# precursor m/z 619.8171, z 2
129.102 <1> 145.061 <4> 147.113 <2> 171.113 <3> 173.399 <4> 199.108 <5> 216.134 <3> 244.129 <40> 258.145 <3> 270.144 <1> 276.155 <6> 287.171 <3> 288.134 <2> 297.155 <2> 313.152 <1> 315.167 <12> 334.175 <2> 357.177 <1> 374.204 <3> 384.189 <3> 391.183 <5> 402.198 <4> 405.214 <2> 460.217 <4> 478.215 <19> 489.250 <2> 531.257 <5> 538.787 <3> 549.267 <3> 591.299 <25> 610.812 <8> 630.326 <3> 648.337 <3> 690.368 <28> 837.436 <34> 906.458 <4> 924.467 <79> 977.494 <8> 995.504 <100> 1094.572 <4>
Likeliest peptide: SGVASFVLSDEK
Est. probability: 99%
Modified residues: none; Calculated monoisotopic mass: 1237.6190 Da; Mass error: +0.5 ppm; Intensity explained: 96%; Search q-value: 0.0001; Protein match: Putative propionyl-CoA carboxylase beta chain 5 (accD52, A0A0D8FUH9); Species: Ferrimicrobium acidiphilum; Residues the ladder does not order: S1-G2
Labelled peaks: y1-H2O at 129.102, b2 at 145.061, y1 at 147.113, int VA at 171.113, a3 at 216.134, b3 at 244.129, y2-H2O at 258.145, y2 at 276.155, a4 at 287.171, b4-H2O at 297.155, b4 at 315.167, int SFV at 334.175, a5 at 374.204, b5-H2O at 384.189, y3 at 391.183, b5 at 402.198, int VASF at 405.214, y4 at 478.215, y9-H2O++ at 489.250, b6-H2O at 531.257, y10-H2O++ at 538.787, b6 at 549.267, y5 at 591.299, p-H2O++ at 610.812, b7-H2O at 630.326, b7 at 648.337, y6 at 690.368, y7 at 837.436, y8-H2O at 906.458, y8 at 924.467, y9-H2O at 977.494, y9 at 995.504, y10 at 1094.572

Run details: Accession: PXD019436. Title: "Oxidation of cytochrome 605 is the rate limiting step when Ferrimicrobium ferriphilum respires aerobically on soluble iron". The sample was taken from Ferrimicrobium acidiphilum DSM 19497. The sample: run type: fraction series; strain: DSM 19497; material: cells; fraction: basic reverse phase fraction 08. The protease here was trypsin. Tandem mass spectra were obtained on Orbitrap Fusion by means of HCD fragmentation.